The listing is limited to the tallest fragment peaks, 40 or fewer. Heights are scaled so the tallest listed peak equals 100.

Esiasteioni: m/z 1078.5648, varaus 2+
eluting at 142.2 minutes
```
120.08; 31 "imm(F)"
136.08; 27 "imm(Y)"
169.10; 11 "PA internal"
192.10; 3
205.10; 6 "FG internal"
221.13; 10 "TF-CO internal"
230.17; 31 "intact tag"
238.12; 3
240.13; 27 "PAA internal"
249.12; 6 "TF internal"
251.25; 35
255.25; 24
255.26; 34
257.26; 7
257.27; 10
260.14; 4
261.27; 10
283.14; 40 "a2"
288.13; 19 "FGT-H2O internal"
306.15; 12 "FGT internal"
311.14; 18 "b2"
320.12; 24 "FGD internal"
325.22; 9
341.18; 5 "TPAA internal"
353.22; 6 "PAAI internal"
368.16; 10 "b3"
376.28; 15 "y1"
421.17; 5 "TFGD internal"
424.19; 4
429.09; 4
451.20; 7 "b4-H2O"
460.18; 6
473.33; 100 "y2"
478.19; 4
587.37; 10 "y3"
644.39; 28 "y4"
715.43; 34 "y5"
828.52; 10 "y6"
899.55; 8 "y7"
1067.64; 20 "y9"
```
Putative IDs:
1) YFGTFGDLSTPAAIAGNPK[TMT6plex] [0.99]
Mods: a TMT 6/10/11-plex tag on K19
Cleavages seen: 10 of 18
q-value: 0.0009
Source protein: Hemoglobin subunit epsilon 1 (A0A3Q2D152)
Protein positions: 42-60
Species: Cyprinodon variegatus
Precursor neutral mass: 2155.115 Da

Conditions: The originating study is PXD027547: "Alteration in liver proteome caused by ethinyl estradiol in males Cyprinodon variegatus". This sample is of Cyprinodon variegatus origin. The digestion used trypsin. Instrument = LTQ Orbitrap Elite.